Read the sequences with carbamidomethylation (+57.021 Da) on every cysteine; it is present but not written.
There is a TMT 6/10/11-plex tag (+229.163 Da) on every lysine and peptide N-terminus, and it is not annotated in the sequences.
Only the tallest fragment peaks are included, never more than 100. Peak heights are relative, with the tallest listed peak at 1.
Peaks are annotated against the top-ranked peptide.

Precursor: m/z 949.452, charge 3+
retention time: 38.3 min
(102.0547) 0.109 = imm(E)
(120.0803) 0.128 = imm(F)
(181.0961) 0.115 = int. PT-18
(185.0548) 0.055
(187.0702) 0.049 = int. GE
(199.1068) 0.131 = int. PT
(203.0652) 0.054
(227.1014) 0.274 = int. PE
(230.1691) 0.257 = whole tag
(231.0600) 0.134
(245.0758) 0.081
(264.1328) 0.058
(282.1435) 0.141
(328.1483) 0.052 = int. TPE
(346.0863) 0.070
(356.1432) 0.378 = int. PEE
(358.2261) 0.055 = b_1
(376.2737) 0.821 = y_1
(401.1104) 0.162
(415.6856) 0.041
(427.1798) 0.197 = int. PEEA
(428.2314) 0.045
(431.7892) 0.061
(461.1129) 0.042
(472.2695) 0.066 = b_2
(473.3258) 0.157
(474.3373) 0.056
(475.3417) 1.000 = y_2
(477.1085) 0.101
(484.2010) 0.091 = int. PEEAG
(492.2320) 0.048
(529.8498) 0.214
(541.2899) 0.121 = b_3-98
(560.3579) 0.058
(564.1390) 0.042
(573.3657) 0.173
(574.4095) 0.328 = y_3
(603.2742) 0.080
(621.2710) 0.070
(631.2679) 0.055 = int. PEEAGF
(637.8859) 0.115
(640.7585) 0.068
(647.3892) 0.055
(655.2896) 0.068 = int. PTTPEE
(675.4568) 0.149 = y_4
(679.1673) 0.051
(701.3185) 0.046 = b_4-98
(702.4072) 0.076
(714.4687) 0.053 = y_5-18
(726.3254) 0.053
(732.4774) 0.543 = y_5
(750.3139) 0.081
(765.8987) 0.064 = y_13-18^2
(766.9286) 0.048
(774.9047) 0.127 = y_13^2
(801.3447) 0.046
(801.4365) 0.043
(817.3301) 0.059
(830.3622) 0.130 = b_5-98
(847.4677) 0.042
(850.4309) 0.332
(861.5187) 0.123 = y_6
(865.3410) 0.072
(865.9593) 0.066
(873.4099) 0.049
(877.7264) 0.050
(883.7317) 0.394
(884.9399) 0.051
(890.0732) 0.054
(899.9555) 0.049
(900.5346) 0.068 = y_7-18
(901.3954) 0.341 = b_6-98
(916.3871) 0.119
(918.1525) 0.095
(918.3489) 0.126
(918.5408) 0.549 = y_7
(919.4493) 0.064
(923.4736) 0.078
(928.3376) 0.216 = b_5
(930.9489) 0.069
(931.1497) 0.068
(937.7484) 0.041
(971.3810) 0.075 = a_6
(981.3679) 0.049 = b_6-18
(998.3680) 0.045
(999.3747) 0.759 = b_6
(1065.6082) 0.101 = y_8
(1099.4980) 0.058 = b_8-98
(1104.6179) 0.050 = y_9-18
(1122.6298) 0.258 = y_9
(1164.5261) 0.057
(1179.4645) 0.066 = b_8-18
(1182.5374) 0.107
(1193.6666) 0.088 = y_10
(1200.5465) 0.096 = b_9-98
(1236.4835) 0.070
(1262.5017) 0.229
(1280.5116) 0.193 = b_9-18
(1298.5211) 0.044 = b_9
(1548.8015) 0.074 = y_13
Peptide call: QNS(ph)CEAPTTPEEAGFGEGTVVK
Confidence: very strong
PTMs: phosphorylation on S3
Elemental formula: C112[13C]8H191N28[15N]2O45PS
Calculated mass: 2845.3247 Da
Explained intensity: 63%
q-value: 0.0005
Protein match: Rho GTPase-activating protein 45 isoform X1 (arhgap45a, A0A8M1QL19)
Residues the ladder does not order: S3-E5, P7-T9, P10-E12

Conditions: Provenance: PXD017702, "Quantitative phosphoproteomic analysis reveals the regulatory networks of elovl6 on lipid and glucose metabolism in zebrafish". The sample was sourced from Danio rerio. Sample details: material: liver; extract: IMAC phosphopeptide enrichment; tmt mix: wild type and elovl6 knockout livers. For digestion, trypsin was used. Measured on Q Exactive Plus (HCD).